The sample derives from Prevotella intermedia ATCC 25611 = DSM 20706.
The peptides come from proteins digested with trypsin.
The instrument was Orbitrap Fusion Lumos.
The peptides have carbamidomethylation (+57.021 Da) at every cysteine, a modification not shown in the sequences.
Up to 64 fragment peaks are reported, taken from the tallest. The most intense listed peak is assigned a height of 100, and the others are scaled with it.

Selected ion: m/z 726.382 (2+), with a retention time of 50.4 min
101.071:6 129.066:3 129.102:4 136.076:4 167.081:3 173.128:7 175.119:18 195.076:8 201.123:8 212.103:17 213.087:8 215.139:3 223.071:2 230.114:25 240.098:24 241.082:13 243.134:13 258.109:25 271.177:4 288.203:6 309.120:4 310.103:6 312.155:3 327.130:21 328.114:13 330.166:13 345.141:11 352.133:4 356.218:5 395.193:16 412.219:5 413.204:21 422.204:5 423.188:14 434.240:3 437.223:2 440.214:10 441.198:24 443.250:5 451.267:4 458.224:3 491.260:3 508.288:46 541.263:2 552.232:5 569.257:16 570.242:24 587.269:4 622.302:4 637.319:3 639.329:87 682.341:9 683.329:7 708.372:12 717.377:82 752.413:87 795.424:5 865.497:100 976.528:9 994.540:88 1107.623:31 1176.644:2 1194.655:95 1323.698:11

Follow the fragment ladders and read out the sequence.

The neutral mass of the precursor (m/z 726.382, 2+) is 1450.749 Da.

y-ion series, C-terminus onward, starting at 19.018 (water plus a proton):
y1 175.119: +156.101 = R
y2 288.203: +113.084 = L/I
y3 451.267: +163.064 = Y
y4 508.288: +57.021 = G
y5 639.329: +131.041 = M
y6 752.413: +113.084 = L/I
y7 865.497: +113.084 = L/I
y8 994.540: +129.043 = E
y9 1107.623: +113.083 = L/I
y10 1194.655: +87.032 = S
y11 1323.698: +129.043 = E
End of the y ladder to MH+: 128.06 = Q

Start at 1.007 (a proton) and follow the b series from the N-terminus:
b2 258.109: +257.102 = tentatively A + W, or C(+57.02) + P, or E + Q, order unknown
b3 345.141: +87.032 = S
b4 458.224: +113.083 = L/I
b5 587.269: +129.045 = E

Peptide match QESLELIMGYIR; calc. mass 1450.749 Da. Note that the steps do not separate L from I.

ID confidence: 99%
Identified fragments: y1 at 175.119, y2 at 288.203, y3 at 451.267, y4 at 508.288, y5 at 639.329, y6 at 752.413, y7 at 865.497, y8 at 994.540, y9 at 1107.623, y10 at 1194.655, y11 at 1323.698, b2 at 258.109, b3 at 345.141, b4 at 458.224, b5 at 587.269, y2-NH3 at 271.177, y3-NH3 at 434.240, y4-NH3 at 491.260, y5-NH3 at 622.302, y8-H2O at 976.528, y10-H2O at 1176.644, b2-H2O at 240.098, b2-NH3 at 241.082, b3-H2O at 327.130, b3-NH3 at 328.114, b4-H2O at 440.214, b4-NH3 at 441.198, b5-H2O at 569.257, b5-NH3 at 570.242, b6-H2O at 682.341, b6-NH3 at 683.329, b7-H2O at 795.424, a1 at 101.071, a2 at 230.114, p-H2O²⁺ at 717.377, int SL-CO at 173.128, int SL at 201.123, int LE-CO at 215.139, int LE at 243.134, int ESL-H2O at 312.155, int ESL at 330.166, int MGY at 352.133, int LEL at 356.218, int SLEL at 443.250, Imm-Y at 136.076